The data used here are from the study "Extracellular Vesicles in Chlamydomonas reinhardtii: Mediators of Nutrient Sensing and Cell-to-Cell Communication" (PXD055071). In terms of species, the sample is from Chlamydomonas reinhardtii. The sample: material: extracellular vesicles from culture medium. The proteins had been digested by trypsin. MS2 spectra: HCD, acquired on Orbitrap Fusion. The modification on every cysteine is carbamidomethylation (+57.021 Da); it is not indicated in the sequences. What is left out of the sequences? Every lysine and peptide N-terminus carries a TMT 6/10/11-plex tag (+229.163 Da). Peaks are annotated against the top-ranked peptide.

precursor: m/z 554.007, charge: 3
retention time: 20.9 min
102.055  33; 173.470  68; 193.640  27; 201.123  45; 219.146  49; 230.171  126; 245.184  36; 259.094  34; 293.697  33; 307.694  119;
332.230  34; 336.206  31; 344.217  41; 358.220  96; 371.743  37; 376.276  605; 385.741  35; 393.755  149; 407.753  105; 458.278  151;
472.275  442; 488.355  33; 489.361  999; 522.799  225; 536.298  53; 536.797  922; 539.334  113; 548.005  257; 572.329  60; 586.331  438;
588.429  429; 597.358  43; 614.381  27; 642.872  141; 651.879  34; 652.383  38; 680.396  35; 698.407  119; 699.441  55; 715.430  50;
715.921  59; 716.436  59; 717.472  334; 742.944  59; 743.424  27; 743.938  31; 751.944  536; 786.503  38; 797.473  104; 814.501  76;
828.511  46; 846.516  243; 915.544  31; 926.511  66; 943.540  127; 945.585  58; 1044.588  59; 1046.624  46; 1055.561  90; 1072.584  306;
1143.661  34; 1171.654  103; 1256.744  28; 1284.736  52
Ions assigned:
ion	m/z
y1	376.276
y2	489.361
y2^2+	245.184
y3	588.429
y4	717.472
y5	846.516
y6	945.585
y7	1046.624
b1^2+	193.640
b3	614.381
b3^2+	307.694
b4	715.430
b4^2+	358.220
b5	814.501
b5^2+	407.753
b6	943.540
b6^2+	472.275
b7	1072.584
b7^2+	536.797
b8	1171.654
b8^2+	586.331
b9	1284.736
b9^2+	642.872
y5-H2O	828.511
b3-NH3	597.358
b4-NH3	698.407
b5-NH3	797.473
b6-NH3	926.511
b7-NH3	1055.561
a5	786.503
a6	915.544
a7	1044.588
a8	1143.661
a9	1256.744
prec-H2O^3+	548.005
int. TV	201.123
int. EE	259.094
imm(E)	102.055
tag ion	230.171
Putative IDs:
1. RVETVEEVLK 99%
Calculated mass: 1658.9973 Da
Explained intensity: 77%
Precursor neutral mass: 1658.999 Da
Stretches of unproven order: V2-E3